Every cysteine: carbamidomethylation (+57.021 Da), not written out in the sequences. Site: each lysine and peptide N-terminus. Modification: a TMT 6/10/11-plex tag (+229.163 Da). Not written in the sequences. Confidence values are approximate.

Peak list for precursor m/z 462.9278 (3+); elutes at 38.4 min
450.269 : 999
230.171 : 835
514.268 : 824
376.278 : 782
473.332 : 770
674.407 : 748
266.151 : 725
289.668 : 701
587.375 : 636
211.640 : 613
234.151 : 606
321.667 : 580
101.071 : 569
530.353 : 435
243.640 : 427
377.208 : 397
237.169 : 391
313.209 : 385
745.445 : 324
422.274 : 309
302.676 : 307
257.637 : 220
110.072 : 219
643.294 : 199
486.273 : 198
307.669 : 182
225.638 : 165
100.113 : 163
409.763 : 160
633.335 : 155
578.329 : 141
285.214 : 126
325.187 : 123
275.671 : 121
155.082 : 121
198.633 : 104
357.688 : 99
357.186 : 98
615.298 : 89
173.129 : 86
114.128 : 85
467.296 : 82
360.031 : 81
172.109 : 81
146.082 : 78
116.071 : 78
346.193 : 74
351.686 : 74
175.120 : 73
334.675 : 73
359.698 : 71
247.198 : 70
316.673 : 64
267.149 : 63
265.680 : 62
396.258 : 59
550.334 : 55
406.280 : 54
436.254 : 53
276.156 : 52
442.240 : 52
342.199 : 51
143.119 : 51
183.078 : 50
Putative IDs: {"M[Oxidation]HQASGGPK": 0.99}
Error: +9.0 ppm
Intensity explained: 55%
Bond coverage: 8 of 8
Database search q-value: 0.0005
Taxon: Desulfitobacterium hafniense
Precursor neutral mass: 1385.762 Da
Order taken from the database: none
Fragment ions: y1 at 376.278, y2 at 473.332, y2^2 at 237.169, y3 at 530.353, y3^2 at 265.680, y4 at 587.375, y5 at 674.407, y6 at 745.445, b1 at 377.208, b2 at 514.268, b2^2 at 257.637, b3^2 at 321.667, b4^2 at 357.186, b2-CH4SO at 450.269, b3-CH4SO at 578.329, a2 at 486.273, immonium Q at 101.071, immonium H at 110.072, whole tag at 230.171

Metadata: Organism(s): Desulfitobacterium hafniense DCB-2. Conditions of this sample: strain: DCB-2; material: cells; extract: OFF-Gel peptide fraction; fraction: 12. Proteolysis: trypsin. Tandem mass spectra were obtained on Orbitrap Fusion Lumos by means of HCD fragmentation.